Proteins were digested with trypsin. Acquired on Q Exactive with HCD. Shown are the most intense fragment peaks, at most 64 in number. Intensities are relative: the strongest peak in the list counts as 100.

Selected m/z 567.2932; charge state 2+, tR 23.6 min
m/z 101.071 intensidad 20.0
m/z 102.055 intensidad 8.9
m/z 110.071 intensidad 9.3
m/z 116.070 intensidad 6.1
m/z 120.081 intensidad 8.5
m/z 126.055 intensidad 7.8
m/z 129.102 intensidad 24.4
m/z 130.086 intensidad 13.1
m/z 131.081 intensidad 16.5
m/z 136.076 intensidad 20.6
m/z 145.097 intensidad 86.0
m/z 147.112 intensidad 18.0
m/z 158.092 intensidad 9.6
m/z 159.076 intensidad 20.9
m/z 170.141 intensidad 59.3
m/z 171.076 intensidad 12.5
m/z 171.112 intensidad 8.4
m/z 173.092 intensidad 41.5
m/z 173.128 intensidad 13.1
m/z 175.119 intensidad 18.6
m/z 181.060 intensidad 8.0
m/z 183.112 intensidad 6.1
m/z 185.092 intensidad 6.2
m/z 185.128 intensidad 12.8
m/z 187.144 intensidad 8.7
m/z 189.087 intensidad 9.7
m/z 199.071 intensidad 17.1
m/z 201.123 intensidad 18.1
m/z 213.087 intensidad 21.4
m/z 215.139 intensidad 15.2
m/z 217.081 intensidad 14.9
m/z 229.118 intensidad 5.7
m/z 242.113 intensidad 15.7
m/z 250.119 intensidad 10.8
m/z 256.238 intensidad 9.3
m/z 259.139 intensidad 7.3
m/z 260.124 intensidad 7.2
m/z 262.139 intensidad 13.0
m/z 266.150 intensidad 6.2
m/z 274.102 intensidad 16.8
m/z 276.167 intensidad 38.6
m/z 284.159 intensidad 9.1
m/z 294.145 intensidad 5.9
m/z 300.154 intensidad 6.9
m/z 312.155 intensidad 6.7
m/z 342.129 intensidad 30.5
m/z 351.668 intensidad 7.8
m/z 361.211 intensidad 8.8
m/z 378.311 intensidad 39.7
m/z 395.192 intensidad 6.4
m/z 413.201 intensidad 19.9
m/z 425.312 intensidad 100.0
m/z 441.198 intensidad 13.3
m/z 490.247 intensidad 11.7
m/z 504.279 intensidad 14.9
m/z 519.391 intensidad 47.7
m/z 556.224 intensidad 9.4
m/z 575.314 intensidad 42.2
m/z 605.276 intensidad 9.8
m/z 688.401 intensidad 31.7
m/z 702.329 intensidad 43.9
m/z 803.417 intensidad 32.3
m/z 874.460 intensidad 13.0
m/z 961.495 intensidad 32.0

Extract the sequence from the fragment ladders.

Since the precursor at m/z 567.2932 has charge 2+, its neutral mass is 1132.572 Da.

We read the y series from the C-terminus, starting from water plus a proton (19.018):
y1 175.119: +156.101 = R
y2 276.167: +101.048 = T
y4 504.279: +228.112 = a gap that may be D + L/I, or E + V, or M + P (this step gives no order)
y5 575.314: +71.035 = A
y6 688.401: +113.087 = L/I
y7 803.417: +115.016 = D
y8 874.460: +71.043 = A
y9 961.495: +87.035 = S
End of the y ladder to MH+: 172.08 = a gap that may be A + T (this step gives no order)

b fragments, read from the N-terminus, starting with one proton (1.007):
b2 173.092: +172.085 = a gap that may be A + T (this step gives no order)
b3 260.124: +87.032 = S

Sequence with mass gaps: [172.085]SADLA[228.112]TR. Mass does not tell L from I, so L stands for either.

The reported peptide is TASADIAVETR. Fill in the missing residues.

Gap 172.085 -> TA (172.085)
Gap 228.112 -> VE (228.111)
Total: 1132.572 Da calculated, 1132.572 Da from the precursor.

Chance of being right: 0.99
Matched peaks: Imm-E at 102.055 | a(2) at 145.097 | y(1)-NH3 at 158.092 | b(2) at 173.092 | y(1) at 175.119 | b(3)-H2O at 242.113 | y(2)-NH3 at 259.139 | b(3) at 260.124 | SAD internal at 274.102 | y(2) at 276.167 | ADI internal at 300.154 | y(4) at 504.279 | y(5) at 575.314 | y(6) at 688.401 | y(7) at 803.417 | y(8) at 874.460 | y(9) at 961.495